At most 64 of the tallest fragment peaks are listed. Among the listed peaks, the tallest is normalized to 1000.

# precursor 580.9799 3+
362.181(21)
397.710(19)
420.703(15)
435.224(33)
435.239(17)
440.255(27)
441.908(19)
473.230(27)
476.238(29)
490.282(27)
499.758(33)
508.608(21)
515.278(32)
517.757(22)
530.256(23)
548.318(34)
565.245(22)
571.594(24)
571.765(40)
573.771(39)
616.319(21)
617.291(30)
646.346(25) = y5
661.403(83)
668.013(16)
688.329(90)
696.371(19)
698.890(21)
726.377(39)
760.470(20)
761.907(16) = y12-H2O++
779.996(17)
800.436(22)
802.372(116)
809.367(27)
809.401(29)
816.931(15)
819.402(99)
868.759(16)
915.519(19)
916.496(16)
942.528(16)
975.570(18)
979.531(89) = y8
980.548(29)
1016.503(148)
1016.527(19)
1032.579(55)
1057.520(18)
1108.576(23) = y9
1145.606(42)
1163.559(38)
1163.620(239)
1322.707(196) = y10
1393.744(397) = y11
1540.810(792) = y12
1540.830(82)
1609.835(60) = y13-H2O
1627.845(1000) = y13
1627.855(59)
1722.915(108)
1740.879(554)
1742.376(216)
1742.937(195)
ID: ISFAK[+86.0368]EPHVEQITR (0.85)
Elemental formula: C78H125N21O24
Error: -1.6 ppm
Explained intensity: 46%
Backbone bonds with an ion: 7 of 13
Organism: Mus musculus
Residues the ladder does not order: P7-V9, E10-R14

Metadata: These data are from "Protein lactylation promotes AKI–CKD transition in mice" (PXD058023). The specimen is from Mus musculus. The digesting enzyme was trypsin. Which instrument? timsTOF Pro. Processing: isotope clusters collapsed and converted to charge 1; other peaks left as measured.